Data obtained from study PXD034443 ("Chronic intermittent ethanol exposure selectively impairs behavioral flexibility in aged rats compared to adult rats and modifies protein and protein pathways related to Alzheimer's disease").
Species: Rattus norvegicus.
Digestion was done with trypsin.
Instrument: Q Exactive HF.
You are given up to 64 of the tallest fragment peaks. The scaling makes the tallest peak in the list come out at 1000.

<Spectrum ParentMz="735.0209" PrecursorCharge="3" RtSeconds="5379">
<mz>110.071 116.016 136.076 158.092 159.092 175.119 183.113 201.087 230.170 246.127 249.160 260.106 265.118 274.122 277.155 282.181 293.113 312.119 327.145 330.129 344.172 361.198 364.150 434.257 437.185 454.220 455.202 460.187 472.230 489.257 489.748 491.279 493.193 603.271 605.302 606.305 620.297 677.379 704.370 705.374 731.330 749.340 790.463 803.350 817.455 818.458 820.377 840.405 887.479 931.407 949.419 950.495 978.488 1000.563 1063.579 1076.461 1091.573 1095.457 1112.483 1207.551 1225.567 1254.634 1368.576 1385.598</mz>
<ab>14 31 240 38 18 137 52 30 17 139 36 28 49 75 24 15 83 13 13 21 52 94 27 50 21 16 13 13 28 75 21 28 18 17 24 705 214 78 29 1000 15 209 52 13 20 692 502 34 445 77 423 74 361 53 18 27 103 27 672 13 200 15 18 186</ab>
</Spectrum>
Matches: {"[+304.2071]-EGDVIC[+57.0215]IYEAEMQWR": "confident"}
Modifications: a TMTpro tag on the N-terminus and carbamidomethylation on C6
Elemental formula: C90[13C]7H148N22[15N]2O30S2
Theoretical neutral mass: 2202.0410 Da
Error: -0.1 ppm
Backbone bonds with an ion: 14 of 14
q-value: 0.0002
Protein match: NADH dehydrogenase [ubiquinone] 1 beta subcomplex subunit 10 (Ndufb10, A6HCX0)
Residues: 79-93
Neutral mass: 2202.041 Da
Matched peaks: {"136.08": "immonium Y", "158.09": "y1-NH3", "159.09": "immonium W", "175.12": "y1", "201.09": "int(EA)", "246.13": "int(IC[+57.0215]-CO)", "249.16": "int(IY-CO)", "260.11": "int(MQ)", "265.12": "int(YE-CO)", "274.12": "int(IC[+57.0215])", "277.16": "int(IY)", "293.11": "int(YE)", "312.12": "int(EAE-H2O)", "330.13": "int(EAE)", "344.17": "y2-NH3", "361.20": "y2", "364.15": "int(YEA)", "434.26": "b1", "437.19": "int(C[+57.0215]IY)", "460.19": "int(AEMQ)", "472.23": "y3-NH3", "489.26": "y3", "491.28": "b2", "493.19": "int(YEAE)", "603.27": "y4-NH3", "606.31": "b3", "620.30": "y4", "677.38": "a4", "705.37": "b4", "731.33": "y5-H2O", "749.34": "y5", "790.46": "a5", "803.35": "y6-NH3", "818.46": "b5", "820.38": "y6", "931.41": "y7-H2O", "949.42": "y7", "950.50": "a6", "978.49": "b6", "1063.58": "a7", "1091.57": "b7", "1095.46": "y8-NH3", "1112.48": "y8", "1207.55": "y9-H2O", "1225.57": "y9", "1254.63": "b8", "1368.58": "y10-NH3", "1385.60": "y10"}